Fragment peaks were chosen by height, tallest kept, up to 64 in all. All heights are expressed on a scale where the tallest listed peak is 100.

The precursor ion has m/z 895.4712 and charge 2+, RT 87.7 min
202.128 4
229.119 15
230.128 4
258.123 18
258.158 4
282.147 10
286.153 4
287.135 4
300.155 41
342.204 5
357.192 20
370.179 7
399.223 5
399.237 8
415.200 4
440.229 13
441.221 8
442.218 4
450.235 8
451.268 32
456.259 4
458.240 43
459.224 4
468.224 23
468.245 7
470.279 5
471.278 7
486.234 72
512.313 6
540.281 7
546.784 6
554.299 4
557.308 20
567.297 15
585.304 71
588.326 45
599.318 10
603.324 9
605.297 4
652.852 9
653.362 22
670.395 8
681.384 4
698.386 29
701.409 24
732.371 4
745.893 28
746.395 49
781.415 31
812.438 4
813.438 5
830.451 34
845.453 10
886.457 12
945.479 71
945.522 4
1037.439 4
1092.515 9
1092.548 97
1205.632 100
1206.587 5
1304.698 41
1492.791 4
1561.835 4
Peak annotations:
| m/z | ion |
|---|---|
| 451.27 | y3 |
| 588.33 | y4 |
| 701.41 | y5 |
| 830.45 | y6 |
| 945.48 | y7 |
| 1092.55 | y8 |
| 546.78 | y8++ |
| 1205.63 | y9 |
| 603.32 | y9++ |
| 1304.70 | y10 |
| 652.85 | y10++ |
| 745.89 | y11++ |
| 781.42 | y12++ |
| 229.12 | b2 |
| 300.16 | b3 |
| 486.23 | b4 |
| 585.30 | b5 |
| 698.39 | b6 |
| 845.45 | b7 |
| 812.44 | y6-H2O |
| 282.15 | b3-H2O |
| 468.22 | b4-H2O |
| 567.30 | b5-H2O |
| 458.24 | a4 |
| 557.31 | a5 |
| 670.40 | a6 |
| 886.46 | parent-H2O++ |
| 230.13 | AW-CO internal |
| 258.12 | AW internal |
| 258.16 | WV-CO internal |
| 286.15 | WV internal |
| 357.19 | VAW internal |
| 399.24 | WVI internal |
| 456.26 | VAWV internal |
| 470.28 | AWVI internal |
| 746.40 | y11++ isotope |
Peptide call: EVAWVIFDEIHYLR
Match confidence: 0.99
Alternative assignments: none
Elemental formula: C86H124N20O22 | Error: +4.4 ppm | Matched intensity: 85% | Neutral mass: 1788.928 Da

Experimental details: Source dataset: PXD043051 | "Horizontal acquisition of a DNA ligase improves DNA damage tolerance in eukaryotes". Sample: Adineta vaga. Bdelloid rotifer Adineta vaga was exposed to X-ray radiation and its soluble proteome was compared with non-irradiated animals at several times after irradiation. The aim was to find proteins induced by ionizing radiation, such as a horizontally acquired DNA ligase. Sample details: material: whole animal soluble protein extract. Digestion protease: trypsin. What were the spectra measured on? timsTOF Pro.